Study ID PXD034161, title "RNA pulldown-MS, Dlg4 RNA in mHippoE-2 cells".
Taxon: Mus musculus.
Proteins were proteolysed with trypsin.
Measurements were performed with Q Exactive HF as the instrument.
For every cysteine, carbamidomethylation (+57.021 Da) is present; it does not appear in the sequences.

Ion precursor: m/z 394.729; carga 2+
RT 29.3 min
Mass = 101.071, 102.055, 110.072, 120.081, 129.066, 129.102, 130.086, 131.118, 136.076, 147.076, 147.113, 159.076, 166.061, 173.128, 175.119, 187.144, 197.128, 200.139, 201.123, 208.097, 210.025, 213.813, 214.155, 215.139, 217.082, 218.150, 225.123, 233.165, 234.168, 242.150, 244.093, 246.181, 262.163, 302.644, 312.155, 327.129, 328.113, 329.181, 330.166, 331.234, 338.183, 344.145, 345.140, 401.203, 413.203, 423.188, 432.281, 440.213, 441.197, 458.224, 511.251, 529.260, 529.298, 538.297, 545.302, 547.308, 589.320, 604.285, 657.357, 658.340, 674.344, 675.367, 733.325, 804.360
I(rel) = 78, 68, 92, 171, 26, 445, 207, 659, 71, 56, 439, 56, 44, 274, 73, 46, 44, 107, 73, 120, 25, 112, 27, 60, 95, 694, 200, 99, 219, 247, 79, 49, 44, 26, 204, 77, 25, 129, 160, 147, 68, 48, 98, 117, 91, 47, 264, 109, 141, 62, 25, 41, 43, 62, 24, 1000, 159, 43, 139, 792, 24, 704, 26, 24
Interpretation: LQDTIAK
Probability correct: 99%
Modifications: none; Chemical formula: C34H61N9O12; Calculated mass: 787.4440 Da; Matched intensity: 71%; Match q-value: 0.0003; Protein match: Cytospin-A (Specc1l, Q2KN98); Order not fixed by the main ion series: none
Matched peaks: 101.071 -> immonium Q, 129.102 -> y1-H2O, 130.086 -> y1-NH3, 147.113 -> y1, 187.144 -> internal TI-CO, 197.128 -> internal TI-H2O, 200.139 -> y2-H2O, 201.123 -> y2-NH3, 214.155 -> a2, 215.139 -> internal TI, 217.082 -> internal DT, 218.150 -> y2, 225.123 -> b2-NH3, 242.150 -> b2, 244.093 -> internal QD, 312.155 -> internal DTI-H2O, 327.129 -> internal QDT-H2O, 329.181 -> a3, 330.166 -> internal DTI, 331.234 -> y3, 338.183 -> y6^2, 345.140 -> internal QDT, 401.203 -> internal DTIA, 432.281 -> y4, 440.213 -> b4-H2O, 441.197 -> b4-NH3, 458.224 -> b4, 529.298 -> y5-H2O, 547.308 -> y5, 657.357 -> y6-H2O, 658.340 -> y6-NH3, 675.367 -> y6